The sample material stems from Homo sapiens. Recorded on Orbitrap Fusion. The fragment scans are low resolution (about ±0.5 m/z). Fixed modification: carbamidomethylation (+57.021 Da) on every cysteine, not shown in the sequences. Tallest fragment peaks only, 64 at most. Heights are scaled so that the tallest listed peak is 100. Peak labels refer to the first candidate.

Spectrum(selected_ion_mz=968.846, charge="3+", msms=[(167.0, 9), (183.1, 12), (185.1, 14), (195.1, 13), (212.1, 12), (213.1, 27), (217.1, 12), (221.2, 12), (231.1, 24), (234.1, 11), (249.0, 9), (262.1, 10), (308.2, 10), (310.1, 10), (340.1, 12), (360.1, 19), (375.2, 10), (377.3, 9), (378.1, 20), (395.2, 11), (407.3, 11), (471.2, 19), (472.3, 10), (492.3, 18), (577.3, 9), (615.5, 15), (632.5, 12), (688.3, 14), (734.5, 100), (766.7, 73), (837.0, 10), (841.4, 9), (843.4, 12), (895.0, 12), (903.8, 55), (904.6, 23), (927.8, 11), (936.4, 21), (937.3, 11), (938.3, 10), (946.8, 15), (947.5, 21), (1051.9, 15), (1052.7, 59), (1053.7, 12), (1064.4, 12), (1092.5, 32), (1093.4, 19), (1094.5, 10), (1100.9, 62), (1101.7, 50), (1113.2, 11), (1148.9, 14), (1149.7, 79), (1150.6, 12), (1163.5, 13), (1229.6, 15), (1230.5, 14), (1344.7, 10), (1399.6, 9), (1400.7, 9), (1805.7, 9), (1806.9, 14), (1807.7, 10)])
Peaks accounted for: no ion series assigned
Peptide: no peptide assigned